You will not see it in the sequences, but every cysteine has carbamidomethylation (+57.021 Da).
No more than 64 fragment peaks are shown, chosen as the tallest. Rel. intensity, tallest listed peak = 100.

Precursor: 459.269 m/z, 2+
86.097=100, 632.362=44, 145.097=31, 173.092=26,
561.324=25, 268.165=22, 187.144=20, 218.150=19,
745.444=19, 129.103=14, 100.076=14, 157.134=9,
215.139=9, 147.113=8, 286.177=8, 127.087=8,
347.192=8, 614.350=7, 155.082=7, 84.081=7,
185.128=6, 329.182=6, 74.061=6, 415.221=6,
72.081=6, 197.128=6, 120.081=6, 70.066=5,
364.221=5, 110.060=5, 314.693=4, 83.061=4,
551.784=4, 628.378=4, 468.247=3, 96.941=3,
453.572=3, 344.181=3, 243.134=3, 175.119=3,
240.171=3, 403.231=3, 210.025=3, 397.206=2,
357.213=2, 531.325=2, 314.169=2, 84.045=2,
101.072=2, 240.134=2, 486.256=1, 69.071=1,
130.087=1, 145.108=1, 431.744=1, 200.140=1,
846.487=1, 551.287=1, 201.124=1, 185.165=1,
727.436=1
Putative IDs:
1) ATIATLEAK [0.99]
Modified residues: none
Monoisotopic mass: 916.5229 Da
Backbone bonds with an ion: 7 of 8
Precursor neutral mass: 916.523 Da
Peaks accounted for:
86.097=100 = imm(L/I), 632.362=44 = y6, 145.097=31 = a2, 173.092=26 = b2,
561.324=25 = y5, 268.165=22 = b3-H2O, 187.144=20 = TI-CO internal, 218.150=19 = y2,
745.444=19 = y7, 129.103=14 = y1-H2O, 100.076=14 = n/a, 157.134=9 = IA-CO internal,
215.139=9 = TI internal, 147.113=8 = y1, 286.177=8 = b3, 127.087=8 = n/a,
347.192=8 = y3, 614.350=7 = y6-H2O, 155.082=7 = b2-H2O, 84.081=7 = imm(K-NH3),
185.128=6 = IA internal, 329.182=6 = y3-H2O, 74.061=6 = imm(T), 415.221=6 = ATLE internal,
72.081=6 = n/a, 197.128=6 = TI-H2O internal, 120.081=6 = n/a, 70.066=5 = n/a,
364.221=5 = y7-H2O^2+, 110.060=5 = n/a, 314.693=4 = n/a, 83.061=4 = n/a,
551.784=4 = n/a, 628.378=4 = n/a, 468.247=3 = n/a, 96.941=3 = n/a,
453.572=3 = n/a, 344.181=3 = TLE internal, 243.134=3 = LE internal, 175.119=3 = n/a,
240.171=3 = n/a, 403.231=3 = n/a, 210.025=3 = n/a, 397.206=2 = n/a,
357.213=2 = b4, 531.325=2 = n/a, 314.169=2 = LEA internal, 84.045=2 = imm(E-H2O),
101.072=2 = n/a, 240.134=2 = n/a, 486.256=1 = n/a, 69.071=1 = n/a,
130.087=1 = y1-NH3, 145.108=1 = n/a, 431.744=1 = n/a, 200.140=1 = y2-H2O,
846.487=1 = y8, 551.287=1 = n/a, 201.124=1 = y2-NH3, 185.165=1 = n/a,
727.436=1 = y7-H2O

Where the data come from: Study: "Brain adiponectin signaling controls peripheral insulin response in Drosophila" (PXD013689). The sample under study is from Drosophila melanogaster. Sample details: material: whole larvae lysate; extract: anti-Myc immunoprecipitation. Protease used: trypsin. Measurements were performed with Q Exactive as the instrument.